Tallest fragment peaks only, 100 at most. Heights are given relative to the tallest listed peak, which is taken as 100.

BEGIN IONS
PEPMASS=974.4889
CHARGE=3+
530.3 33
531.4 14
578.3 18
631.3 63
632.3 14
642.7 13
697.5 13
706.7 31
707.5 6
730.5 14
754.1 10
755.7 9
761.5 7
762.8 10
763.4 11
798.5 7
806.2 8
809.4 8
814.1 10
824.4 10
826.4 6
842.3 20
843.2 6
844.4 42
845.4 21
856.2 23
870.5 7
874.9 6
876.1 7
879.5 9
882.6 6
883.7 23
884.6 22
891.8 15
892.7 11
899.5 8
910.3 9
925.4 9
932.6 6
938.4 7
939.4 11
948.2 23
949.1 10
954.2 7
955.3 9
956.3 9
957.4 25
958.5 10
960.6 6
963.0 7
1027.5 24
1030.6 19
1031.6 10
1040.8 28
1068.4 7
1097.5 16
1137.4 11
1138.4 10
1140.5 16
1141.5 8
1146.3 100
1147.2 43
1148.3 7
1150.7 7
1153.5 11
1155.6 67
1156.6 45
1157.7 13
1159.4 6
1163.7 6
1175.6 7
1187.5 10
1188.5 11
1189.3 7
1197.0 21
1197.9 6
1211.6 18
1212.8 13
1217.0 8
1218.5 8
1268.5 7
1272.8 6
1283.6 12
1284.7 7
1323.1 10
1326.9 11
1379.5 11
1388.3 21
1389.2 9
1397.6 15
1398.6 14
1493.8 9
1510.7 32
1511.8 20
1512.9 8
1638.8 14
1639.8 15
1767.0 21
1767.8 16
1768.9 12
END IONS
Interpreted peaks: 530.3 -> y4, 631.3 -> y5 +T, 730.5 -> y6 +V, 844.4 -> y7 +N, 957.4 -> y8 +I, 1155.6 -> y10 +PT, 578.3 -> y10++, 1283.6 -> y11 +Q, 706.7 -> y12++ +Q, 798.5 -> y14++ +AI, 856.2 -> y15++ +D, 891.8 -> y16++ +A, 948.2 -> y17++ +L, 1040.8 -> y19++ +GQ, 1153.5 -> y21++ +LL, 842.3 -> b9, 899.5 -> b10 +G, 1027.5 -> b11 +Q, 1140.5 -> b12 +L, 1211.6 -> b13 +A, 1510.7 -> b16 +DAI, 1638.8 -> b17 +Q, 1767.0 -> b18 +Q, 932.6 -> b19++ +P, 1146.3 -> b23++, 826.4 -> y7-H2O, 882.6 -> y16-H2O++, 1388.3 -> y26-H2O++, 824.4 -> b9-H2O, 874.9 -> b18-H2O++, 1030.6 -> b21-H2O++, 1397.6 -> b15 or y26++, 531.4 -> y4 iso1, 632.3 -> y5 iso1, 843.2 -> b9 iso1, 845.4 -> y7 iso1, 958.5 -> y8 iso1, 1141.5 -> b12 iso1, 1156.6 -> y10 iso1, 1212.8 -> b13 iso1, 1284.7 -> y11 iso1, 1511.8 -> b16 iso1, 1639.8 -> b17 iso1, 1767.8 -> b18 iso1
Leading candidate: GAEGEGDLLGQLADAIQQPTINVTPEER (prob. 0.99)
Elemental formula: C123H201N35O47; Matched intensity: 62%; Bond coverage: 16 of 27; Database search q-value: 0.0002; Source protein: Ubiquitin receptor RAD23 (KP509_13G041900, A0A8T2TI85); Residues: 313-340; Precursor neutral mass: 2920.445 Da; Residues whose order the peaks leave open: G1-D7, A15-I16, P25-R28

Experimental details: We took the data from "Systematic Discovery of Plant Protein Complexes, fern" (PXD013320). organism=Ceratopteris richardii. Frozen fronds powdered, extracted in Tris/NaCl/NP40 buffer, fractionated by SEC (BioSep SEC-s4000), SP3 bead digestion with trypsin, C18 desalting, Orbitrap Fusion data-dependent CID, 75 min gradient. Sample conditions: run type: fraction series; material: frond extract; extract: native extract, size exclusion chromatography. Proteins were cut into peptides with trypsin. The peptides were measured on Orbitrap Fusion. Fragment m/z values are accurate only to about 0.5.